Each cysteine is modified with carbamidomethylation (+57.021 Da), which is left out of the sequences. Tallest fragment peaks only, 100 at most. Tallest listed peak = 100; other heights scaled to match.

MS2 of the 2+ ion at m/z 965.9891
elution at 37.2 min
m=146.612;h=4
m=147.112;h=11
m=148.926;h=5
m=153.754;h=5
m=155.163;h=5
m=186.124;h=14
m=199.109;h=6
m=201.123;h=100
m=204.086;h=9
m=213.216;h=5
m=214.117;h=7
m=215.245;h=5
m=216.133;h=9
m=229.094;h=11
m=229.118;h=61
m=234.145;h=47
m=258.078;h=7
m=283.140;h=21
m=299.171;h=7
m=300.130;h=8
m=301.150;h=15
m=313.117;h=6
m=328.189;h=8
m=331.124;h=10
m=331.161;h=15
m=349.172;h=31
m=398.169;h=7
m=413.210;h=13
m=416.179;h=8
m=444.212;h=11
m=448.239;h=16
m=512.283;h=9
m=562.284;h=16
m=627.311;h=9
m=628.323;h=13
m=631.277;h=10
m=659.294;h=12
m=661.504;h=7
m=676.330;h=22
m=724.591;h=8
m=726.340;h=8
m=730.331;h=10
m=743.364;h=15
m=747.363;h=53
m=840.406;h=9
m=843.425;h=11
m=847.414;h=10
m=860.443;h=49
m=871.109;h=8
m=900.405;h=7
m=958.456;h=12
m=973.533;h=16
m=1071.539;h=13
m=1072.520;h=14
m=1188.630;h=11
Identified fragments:
147.112	y1
234.145	y2
349.172	y3
448.239	y4
562.284	y5
676.330	y6
747.363	y7
860.443	y8
973.533	y9
1188.630	y11
229.118	b2
328.189	b3
628.323	b6
743.364	b7
958.456	b9
1071.539	b10
216.133	y2-H2O
331.161	y3-H2O
659.294	y6-NH3
730.331	y7-NH3
843.425	y8-NH3
726.340	b7-NH3
840.406	b16-H2O++
201.123	a2
186.124	int(GK)
214.117	int(NV)
229.094	int(NN)
299.171	int(LAN)
300.130	int(ANN)
301.150	int(DGK)
313.117	int(DSQ-H2O)
331.124	int(DSQ)
416.179	int(DGKD)
444.212	int(DSQI)
Best candidate: DIVDGKDSQILANNVDSK, probability 99%
Elemental formula: C80H135N23O32
Theoretical neutral mass: 1929.9643 Da
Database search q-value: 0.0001
Protein: 40S ribosomal protein S18 (MMYC01_207477, A0A175VYB3)
Order not shown by the fragments: D1-I2, D4-K6, S8-Q9

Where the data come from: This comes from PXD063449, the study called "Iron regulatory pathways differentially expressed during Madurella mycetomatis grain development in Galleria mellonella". The sample analysed here came from Madurella mycetomatis. Cleaved with trypsin. Mass spectrometer Q Exactive, fragmentation HCD.